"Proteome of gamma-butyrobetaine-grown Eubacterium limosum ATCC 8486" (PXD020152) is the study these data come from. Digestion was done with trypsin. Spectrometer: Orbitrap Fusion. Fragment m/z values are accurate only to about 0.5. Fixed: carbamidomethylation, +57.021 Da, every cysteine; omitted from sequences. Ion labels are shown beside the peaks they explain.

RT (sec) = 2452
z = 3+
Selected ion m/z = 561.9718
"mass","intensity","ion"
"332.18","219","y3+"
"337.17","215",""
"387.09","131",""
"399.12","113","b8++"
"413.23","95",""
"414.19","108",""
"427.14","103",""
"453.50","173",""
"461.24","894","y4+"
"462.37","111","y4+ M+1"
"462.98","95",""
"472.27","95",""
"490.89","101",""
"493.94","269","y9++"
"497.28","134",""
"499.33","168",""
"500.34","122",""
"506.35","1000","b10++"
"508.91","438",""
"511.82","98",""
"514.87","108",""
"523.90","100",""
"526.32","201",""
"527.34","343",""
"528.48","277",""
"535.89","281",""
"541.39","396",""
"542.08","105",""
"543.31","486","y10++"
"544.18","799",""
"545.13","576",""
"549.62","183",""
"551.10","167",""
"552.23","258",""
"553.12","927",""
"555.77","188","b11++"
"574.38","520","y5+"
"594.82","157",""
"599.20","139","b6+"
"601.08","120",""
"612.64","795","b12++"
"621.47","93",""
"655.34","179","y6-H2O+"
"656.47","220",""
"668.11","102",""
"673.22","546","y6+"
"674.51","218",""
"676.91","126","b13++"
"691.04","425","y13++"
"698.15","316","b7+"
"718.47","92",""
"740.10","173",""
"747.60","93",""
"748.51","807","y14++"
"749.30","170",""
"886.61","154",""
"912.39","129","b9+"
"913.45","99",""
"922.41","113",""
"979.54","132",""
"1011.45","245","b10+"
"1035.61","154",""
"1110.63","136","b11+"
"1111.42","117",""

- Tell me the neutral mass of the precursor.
  1682.894 Da; that is (m/z − 1.00728) times 3.

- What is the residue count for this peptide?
  It has 16 residues.

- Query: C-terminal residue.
  Lysine, i.e. K.

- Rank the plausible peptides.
  GMDPVVVVDVVLENAK, probability 99%